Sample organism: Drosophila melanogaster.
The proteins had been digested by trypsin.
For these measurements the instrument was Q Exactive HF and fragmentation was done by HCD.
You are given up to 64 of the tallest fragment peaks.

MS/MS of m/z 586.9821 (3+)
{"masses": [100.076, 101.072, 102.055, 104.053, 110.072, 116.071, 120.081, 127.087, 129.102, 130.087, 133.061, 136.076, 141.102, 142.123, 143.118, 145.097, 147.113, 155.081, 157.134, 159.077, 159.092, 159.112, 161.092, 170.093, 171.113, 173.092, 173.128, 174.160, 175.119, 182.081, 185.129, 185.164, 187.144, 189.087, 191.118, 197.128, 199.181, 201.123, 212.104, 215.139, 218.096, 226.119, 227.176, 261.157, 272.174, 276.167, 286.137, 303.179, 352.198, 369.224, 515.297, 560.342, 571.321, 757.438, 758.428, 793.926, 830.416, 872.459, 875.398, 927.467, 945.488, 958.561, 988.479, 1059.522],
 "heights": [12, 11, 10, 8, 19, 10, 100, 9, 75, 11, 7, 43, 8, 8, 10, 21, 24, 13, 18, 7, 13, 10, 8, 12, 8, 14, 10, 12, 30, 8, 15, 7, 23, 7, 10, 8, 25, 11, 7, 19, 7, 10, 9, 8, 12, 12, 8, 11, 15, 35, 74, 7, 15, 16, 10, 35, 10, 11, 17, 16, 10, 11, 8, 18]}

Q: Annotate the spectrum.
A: {"y1+ +R": 175.119, "y2+ +P": 272.174, "y3+ +P": 369.224, "y7+": 757.438, "y8+ +D": 872.459, "y14++": 793.926, "b2+ +AT": 173.092, "b5+ +SVR": 515.297, "b10+": 1059.522, "y3-NH3+": 352.198, "b2-H2O+": 155.081, "a2+": 145.097, "int. DGL": 286.137, "immonium Q": 101.072, "immonium F": 120.081}

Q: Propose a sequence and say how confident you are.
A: ATSVRPQFDGLAFPPR [0.99]

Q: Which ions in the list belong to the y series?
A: y1, y2, y3, y7, y8 and y14.

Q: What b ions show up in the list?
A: b2, b5 and b10.